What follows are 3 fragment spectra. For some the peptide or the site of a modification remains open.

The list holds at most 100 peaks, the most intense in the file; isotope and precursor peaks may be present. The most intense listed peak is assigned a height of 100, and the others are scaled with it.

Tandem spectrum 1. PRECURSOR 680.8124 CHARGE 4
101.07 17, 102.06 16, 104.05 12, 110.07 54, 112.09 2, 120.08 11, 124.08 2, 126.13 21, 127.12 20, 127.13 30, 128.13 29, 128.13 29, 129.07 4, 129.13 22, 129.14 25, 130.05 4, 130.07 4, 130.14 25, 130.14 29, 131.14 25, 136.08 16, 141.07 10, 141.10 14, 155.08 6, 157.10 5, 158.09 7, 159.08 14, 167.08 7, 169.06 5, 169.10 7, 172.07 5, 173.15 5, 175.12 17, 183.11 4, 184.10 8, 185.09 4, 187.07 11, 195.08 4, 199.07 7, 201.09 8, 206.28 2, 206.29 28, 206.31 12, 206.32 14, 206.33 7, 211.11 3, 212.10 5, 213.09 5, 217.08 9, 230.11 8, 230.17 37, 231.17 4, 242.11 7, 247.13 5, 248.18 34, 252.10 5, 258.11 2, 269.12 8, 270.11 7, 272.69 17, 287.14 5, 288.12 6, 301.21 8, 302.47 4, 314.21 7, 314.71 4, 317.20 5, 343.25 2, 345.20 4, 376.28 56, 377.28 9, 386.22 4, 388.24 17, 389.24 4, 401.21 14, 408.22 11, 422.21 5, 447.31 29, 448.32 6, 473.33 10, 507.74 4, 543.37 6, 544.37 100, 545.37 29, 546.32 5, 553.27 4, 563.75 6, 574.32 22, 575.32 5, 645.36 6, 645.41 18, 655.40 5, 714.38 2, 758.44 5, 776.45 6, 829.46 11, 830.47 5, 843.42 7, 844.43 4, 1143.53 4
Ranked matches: not identified

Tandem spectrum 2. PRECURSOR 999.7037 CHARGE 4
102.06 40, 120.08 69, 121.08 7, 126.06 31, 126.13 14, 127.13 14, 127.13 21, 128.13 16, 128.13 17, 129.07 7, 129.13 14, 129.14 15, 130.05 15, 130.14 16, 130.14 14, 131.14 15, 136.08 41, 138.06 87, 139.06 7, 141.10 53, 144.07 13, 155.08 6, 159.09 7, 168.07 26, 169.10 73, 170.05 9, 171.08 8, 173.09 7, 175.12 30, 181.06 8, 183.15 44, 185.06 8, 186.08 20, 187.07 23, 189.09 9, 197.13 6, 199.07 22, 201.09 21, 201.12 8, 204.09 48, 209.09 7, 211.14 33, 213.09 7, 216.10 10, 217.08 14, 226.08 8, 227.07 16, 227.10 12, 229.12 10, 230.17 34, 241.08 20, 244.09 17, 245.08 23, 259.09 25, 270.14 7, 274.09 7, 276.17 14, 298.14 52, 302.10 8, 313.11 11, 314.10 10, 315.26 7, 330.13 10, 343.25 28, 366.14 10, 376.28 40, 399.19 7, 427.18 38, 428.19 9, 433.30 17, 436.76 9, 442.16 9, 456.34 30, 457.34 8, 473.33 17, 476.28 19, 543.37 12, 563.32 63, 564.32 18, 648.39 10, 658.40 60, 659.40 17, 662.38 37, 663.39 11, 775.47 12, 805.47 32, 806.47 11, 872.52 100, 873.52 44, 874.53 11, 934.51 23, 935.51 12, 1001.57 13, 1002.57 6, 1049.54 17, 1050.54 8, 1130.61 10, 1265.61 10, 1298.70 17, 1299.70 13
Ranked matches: no peptide assigned

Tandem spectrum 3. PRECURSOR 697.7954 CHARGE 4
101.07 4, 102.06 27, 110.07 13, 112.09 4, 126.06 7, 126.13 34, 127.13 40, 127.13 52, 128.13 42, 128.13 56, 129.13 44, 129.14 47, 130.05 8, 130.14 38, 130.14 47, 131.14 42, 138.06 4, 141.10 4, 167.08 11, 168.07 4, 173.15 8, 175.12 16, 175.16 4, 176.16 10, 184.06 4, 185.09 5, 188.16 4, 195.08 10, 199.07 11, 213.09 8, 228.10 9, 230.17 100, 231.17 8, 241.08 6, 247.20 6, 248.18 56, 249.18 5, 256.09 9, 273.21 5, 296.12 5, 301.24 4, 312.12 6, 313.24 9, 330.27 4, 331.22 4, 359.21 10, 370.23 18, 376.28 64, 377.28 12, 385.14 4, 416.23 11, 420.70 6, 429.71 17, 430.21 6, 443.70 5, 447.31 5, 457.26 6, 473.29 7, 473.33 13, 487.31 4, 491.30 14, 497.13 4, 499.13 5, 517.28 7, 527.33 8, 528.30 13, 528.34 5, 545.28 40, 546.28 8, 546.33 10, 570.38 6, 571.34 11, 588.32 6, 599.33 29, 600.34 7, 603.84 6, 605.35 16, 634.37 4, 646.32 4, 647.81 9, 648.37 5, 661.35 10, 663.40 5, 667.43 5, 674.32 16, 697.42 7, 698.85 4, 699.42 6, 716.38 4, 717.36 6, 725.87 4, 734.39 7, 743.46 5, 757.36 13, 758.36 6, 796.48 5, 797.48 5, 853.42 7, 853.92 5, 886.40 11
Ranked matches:
1. (+229.16)-EGEET(+79.97)EGS(+79.97)EEDDK(+229.16)ENDK(+229.16) at M+1, probability 90%
Theoretical neutral mass: 2786.1665 Da
Share of listed intensity explained: 64%
Order taken from the database: T5-E9
Ions assigned: 376.28 = y1, 491.30 = y2, 605.35 = y3, 734.39 = y4, 546.33 = y5^2, 603.84 = y6^2, 661.35 = y7^2, 725.87 = y8^2, 359.21 = b1, 416.23 = b2, 545.28 = b3, 674.32 = b4, 473.29 = y2-18, 588.32 = y3-17, 716.38 = y4-18, 717.36 = y4-17, 853.42 = y11-98^2, 757.36 = b5-98, 886.40 = b6-98, 331.22 = a1, 517.28 = a3, 646.32 = a4, 497.13 = internal GEET(+79.97), 102.06 = Imm-E, 230.17 = tag ion, 126.13 = tag reporter, 127.13 = tag reporter, 127.13 = tag reporter, 128.13 = tag reporter, 128.13 = tag reporter, 129.13 = tag reporter, 129.14 = tag reporter, 130.14 = tag reporter, 130.14 = tag reporter, 131.14 = tag reporter, 231.17 = tag ion 13C, 377.28 = y1 13C, 546.28 = b3 13C, 758.36 = b5-98 13C, 853.92 = y11-98^2 13C

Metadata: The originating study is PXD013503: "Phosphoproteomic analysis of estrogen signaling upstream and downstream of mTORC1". This sample is of Homo sapiens origin. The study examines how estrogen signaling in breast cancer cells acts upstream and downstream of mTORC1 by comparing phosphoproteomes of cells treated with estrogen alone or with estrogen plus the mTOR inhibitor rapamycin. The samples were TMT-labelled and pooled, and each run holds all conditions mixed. MS/MS acquired on Q Exactive.